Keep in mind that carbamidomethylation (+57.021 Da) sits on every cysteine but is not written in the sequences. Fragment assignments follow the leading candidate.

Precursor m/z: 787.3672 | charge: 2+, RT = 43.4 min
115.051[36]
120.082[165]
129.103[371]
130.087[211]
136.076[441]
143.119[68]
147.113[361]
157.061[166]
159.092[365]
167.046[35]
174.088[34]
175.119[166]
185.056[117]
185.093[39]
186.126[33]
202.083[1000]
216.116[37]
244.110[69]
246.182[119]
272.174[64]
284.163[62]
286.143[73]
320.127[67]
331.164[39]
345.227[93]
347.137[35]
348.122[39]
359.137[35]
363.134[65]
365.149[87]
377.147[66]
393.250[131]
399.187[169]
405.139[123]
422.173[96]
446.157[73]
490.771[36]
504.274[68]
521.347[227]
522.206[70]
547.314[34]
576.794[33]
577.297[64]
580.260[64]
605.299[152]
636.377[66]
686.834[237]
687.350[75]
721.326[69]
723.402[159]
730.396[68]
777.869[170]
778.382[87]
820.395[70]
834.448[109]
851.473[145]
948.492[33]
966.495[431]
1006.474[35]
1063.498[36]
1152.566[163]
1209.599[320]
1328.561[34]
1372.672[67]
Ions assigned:
ion	m/z
b2	202.083
imm. Y	136.076
y8	966.495
y1-H2O	129.103
imm. W	159.092
y1	147.113
y10	1209.599
y11++	686.834
y4	521.347
y1-NH3	130.087
imm. F	120.082
y9	1152.566
y6	723.402
y10++	605.299
y7	851.473
y3	393.250
b4-NH3	405.139
y2	246.182
b2-NH3	185.056
y7-NH3	834.448
b4	422.173
prec-H2O++	778.382
b3	365.149
int DQSD	446.157
int GW	244.110
y11	1372.672
y5	636.377
b3-NH3	348.122
int SDK	331.164
int GW-CO	216.116
b3-H2O	347.137
int GWD	359.137
b11	1328.561
a2	174.088
y8-H2O	948.492
y9++	576.794
Proposed sequence: SNYGWDQSDKFVK (0.99)
Modifications: none | Molecular formula: C71H100N18O23 | Precursor error: -0.7 ppm | Share of listed intensity explained: 75% | Bond coverage: 11 of 12 | From protein: Calcyclin-binding protein (CACYBP, Q9HB71) | Position in protein: 76-88 | Species: Homo sapiens | Precursor neutral mass: 1572.720 Da | Cleavage: one end was not made by the enzyme | Order not fixed by the main ion series: S1-N2

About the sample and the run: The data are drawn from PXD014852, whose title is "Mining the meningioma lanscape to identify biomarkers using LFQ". The biological source of the sample is Homo sapiens. Recorded for this sample: material: brain tumor tissue; clinical group: meningioma. The digest was prepared with trypsin. Setup: Q Exactive, HCD.